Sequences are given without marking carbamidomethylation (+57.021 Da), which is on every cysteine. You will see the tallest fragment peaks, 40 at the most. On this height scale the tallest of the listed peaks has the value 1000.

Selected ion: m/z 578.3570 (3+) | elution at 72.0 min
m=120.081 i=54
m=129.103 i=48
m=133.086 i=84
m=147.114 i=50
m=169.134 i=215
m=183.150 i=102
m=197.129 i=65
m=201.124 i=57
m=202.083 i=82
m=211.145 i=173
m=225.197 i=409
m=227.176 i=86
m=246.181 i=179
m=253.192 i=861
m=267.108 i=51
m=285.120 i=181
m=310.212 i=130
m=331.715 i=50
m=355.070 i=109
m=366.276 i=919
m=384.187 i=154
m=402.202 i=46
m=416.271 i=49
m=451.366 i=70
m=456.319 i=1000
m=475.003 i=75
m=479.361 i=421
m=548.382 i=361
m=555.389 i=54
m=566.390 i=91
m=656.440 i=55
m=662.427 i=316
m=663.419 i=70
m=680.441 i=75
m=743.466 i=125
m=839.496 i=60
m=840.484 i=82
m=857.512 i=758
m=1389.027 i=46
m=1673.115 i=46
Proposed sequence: [Delta:H(2)C(2)]-LLIISNPVNSTVPIVK
Probability correct: 0.90
Modified residues: an acetaldehyde adduct on the N-terminus
Theoretical neutral mass: 1732.0499 Da
Explained intensity: 89%
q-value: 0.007
Organism: Gibberella zeae
Neutral mass: 1732.049 Da
Residues the ladder does not order: L1-L2, P7-V8, P13-I14
Marked peaks: y(1)-H2O+ = 129.103; y(1)+ = 147.114; PV-CO internal = 169.134; PI-CO internal = 183.150; PV internal = 197.129; IS internal = 201.124; SN internal = 202.083; PI internal = 211.145; a(2)+ = 225.197; LI internal = 227.176; y(2)+ = 246.181; b(2)+ = 253.192; VPI internal = 310.212; b(3)+ = 366.276; VNST internal = 402.202; a(4)+ = 451.366; y(4)+ = 456.319; b(4)+ = 479.361; b(5)-H2O+ = 548.382; y(5)+ = 555.389; b(5)+ = 566.390; y(6)+ = 656.440; b(6)-H2O+ = 662.427; b(6)-NH3+ = 663.419; b(6)+ = 680.441; y(7)+ = 743.466; y(8)-H2O+ = 839.496; y(8)-NH3+ = 840.484; y(8)+ = 857.512

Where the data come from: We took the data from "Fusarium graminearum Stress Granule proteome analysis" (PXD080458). The sample was taken from Fusarium graminearum. Recorded for this sample: extract: stress granule-enriched fraction. Digestion: trypsin. The data come from Q Exactive.